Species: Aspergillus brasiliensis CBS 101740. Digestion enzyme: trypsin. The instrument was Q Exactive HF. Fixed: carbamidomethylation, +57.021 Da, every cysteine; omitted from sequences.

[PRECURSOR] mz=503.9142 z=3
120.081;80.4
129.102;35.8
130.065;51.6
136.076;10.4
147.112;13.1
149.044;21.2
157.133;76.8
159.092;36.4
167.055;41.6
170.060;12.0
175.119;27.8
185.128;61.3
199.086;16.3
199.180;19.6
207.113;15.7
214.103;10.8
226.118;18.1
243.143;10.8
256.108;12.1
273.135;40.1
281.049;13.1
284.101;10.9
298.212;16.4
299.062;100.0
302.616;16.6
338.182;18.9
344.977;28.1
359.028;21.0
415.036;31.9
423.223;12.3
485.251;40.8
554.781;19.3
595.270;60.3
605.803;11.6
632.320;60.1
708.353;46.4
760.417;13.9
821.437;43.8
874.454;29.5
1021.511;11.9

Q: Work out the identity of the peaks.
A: 120.08 -> F immonium, 136.08 -> Y immonium, 159.09 -> W immonium, 175.12 -> y1+, 273.14 -> a2+, 284.10 -> b2-NH3+, 338.18 -> y2+, 485.25 -> y3+, 554.78 -> y8++, 632.32 -> y4+, 760.42 -> y5+, 874.45 -> y6+

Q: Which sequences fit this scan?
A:
* NWTSFNKFFYR - confident, 99%
Further peaks fit a co-eluting peptide: ALLLGDFEK [z=2] - 147.11 -> y1+, 185.13 -> b2+, 298.21 -> b3+, 423.22 -> y3+, 595.27 -> y5+, 708.35 -> y6+, 821.44 -> y7+